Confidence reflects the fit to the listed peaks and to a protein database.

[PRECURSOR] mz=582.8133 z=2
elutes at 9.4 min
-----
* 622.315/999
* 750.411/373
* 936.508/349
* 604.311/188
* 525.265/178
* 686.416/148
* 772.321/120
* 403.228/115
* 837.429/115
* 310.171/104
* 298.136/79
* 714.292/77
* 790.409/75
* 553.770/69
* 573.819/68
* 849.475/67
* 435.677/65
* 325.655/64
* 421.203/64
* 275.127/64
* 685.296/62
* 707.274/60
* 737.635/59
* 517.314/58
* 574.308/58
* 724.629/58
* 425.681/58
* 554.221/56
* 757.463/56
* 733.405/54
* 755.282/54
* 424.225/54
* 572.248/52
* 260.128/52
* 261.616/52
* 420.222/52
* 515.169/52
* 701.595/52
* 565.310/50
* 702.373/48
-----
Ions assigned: 310.17 y(2)+, 525.27 y(4)+, 622.32 y(5)+, 750.41 y(6)+, 849.48 y(7)+, 936.51 y(8)+, 420.22 y(3)-H2O+, 421.20 y(3)-NH3+, 604.31 y(5)-H2O+, 298.14 b(3)-H2O+, 837.43 b(8)-H2O+, 574.31 parent-NH3++
Proposed sequence: EVSVKPSQYK [0.99]
PTMs: none; Precursor error: -5.7 ppm; Explained intensity: 59%; Precursor neutral mass: 1163.612 Da

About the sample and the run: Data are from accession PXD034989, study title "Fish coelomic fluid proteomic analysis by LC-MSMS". The proteins were cleaved with trypsin. What were the spectra measured on? timsTOF Pro.